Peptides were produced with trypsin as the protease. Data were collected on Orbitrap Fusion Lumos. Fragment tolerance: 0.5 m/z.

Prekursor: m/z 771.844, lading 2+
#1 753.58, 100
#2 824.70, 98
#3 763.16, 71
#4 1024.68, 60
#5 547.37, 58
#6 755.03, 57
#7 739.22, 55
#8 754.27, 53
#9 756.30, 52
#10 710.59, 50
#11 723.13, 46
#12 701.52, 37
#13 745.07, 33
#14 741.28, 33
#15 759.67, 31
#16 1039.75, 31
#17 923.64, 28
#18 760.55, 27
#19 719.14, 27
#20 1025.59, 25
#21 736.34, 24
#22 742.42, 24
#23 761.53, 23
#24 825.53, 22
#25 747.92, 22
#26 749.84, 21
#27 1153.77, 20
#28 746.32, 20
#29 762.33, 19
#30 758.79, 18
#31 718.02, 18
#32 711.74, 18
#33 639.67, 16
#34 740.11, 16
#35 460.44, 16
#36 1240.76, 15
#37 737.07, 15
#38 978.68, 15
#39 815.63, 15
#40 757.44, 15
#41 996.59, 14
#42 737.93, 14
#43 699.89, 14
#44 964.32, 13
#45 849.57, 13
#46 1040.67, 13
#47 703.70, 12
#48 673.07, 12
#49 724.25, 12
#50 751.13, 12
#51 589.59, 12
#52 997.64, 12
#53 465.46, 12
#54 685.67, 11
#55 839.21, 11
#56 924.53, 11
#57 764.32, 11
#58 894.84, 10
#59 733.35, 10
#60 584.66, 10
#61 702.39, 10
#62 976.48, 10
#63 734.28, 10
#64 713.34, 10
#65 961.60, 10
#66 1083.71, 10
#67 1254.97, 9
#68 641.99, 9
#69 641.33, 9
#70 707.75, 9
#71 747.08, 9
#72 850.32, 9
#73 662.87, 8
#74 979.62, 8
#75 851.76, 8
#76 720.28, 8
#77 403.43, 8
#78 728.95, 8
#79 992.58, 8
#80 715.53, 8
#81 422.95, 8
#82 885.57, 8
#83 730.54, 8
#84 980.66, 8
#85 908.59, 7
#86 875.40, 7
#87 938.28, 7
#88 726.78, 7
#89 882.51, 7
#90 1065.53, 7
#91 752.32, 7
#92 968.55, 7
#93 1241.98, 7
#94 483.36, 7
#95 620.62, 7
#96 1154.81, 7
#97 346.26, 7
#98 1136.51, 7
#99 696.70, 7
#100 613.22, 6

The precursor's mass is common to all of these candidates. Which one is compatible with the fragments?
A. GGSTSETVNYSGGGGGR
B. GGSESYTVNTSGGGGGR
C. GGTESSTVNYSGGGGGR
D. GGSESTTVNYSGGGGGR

A, sequence GGSTSETVNYSGGGGGR. The b and y ion matches total 15 for A, 8 for B, 13 for C and 13 for D.

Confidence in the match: very strong, 99%
Peak annotations: 346.26 -> y4; 403.43 -> y5; 460.44 -> y6; 547.37 -> y7; 710.59 -> y8; 824.70 -> y9; 923.64 -> y10; 1024.68 -> y11; 1153.77 -> y12; 1240.76 -> y13; 620.62 -> b7; 996.59 -> b10; 1083.71 -> b11; 701.52 -> b8-H2O; 815.63 -> b9-H2O; 978.68 -> b10-H2O; 1065.53 -> b11-H2O; 968.55 -> a10; 763.16 -> precursor-H2O 2+; 702.39 -> b8-H2O iso1; 711.74 -> y8 iso1; 825.53 -> y9 iso1; 924.53 -> y10 iso1; 1025.59 -> y11 iso1; 1154.81 -> y12 iso1